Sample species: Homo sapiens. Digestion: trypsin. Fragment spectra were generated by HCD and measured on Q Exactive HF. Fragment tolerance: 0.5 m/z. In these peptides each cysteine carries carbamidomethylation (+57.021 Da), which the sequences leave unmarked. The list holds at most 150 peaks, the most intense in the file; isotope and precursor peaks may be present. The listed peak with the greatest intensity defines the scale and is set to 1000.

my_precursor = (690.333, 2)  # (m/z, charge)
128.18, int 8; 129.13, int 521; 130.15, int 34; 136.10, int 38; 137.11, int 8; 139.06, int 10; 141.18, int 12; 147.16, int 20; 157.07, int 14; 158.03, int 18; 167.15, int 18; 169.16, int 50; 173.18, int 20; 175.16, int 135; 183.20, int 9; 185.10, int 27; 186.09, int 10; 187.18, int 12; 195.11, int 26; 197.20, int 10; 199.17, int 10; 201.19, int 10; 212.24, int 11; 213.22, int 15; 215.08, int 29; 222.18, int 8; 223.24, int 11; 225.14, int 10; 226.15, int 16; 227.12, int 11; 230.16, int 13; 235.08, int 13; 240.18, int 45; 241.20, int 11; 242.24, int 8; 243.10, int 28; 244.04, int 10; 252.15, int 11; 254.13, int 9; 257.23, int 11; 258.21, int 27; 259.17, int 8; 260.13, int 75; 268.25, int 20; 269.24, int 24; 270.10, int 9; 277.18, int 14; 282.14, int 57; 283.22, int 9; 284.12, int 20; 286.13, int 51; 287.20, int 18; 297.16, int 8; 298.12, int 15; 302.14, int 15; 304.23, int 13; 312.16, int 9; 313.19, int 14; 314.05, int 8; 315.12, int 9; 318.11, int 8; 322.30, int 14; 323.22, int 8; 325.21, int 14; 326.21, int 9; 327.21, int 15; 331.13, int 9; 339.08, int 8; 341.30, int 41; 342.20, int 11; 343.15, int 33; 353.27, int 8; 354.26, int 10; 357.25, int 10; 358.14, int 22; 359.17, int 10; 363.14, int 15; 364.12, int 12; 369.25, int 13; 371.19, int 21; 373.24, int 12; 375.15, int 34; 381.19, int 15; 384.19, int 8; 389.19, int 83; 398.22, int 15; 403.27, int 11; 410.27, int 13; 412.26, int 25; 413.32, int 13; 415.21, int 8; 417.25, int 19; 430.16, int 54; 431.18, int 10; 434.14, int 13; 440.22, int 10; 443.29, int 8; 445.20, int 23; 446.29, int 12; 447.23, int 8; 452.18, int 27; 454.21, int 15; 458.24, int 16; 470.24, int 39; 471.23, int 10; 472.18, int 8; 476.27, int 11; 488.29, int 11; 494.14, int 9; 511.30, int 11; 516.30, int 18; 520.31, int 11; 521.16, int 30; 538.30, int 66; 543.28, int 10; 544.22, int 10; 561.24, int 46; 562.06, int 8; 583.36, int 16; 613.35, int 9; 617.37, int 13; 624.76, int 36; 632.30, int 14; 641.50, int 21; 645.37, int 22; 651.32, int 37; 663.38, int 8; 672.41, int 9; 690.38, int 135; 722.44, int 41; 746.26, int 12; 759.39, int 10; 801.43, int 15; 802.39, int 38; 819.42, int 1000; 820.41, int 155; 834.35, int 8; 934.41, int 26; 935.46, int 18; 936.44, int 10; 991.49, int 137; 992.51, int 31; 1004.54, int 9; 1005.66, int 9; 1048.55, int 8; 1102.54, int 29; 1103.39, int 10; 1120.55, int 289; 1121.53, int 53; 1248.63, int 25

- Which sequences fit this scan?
  MKEGDPAIYAER
Assignment confidence: 99%

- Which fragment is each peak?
  * 819.42 = y7
* 1120.55 = y10
* 820.41 = y7 iso1
* 991.49 = y9
* 175.16 = y1
* 389.19 = b3
* 260.13 = b2
* 538.30 = y4
* 1121.53 = y10 iso1
* 286.13 = y2-H2O
* 561.24 = b5
* 722.44 = y6
* 136.10 = Y immonium
* 802.39 = y7-NH3
* 651.32 = y5
* 375.15 = y3
* 992.51 = y9 iso1
* 521.16 = y4-NH3
* 1102.54 = y10-H2O
* 243.10 = b2-NH3
* 934.41 = y8
* 1248.63 = y11
* 358.14 = y3-NH3
* 371.19 = b3-H2O
* 935.46 = y8 iso1
* 1103.39 = y10-H2O iso1
* 562.06 = b5 iso1

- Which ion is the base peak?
  m/z 819.42 is identified as y7, representing the last 7 residues (PAIYAER), charge 1+.

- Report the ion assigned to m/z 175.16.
  Ion: y1. m/z: 175.16. Corresponds to the last residue (R), charge 1+.

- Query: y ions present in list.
  y1, y3, y4, y5, y6, y7, y8, y9, y10 and y11.

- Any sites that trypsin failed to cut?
  n = 1; after K2.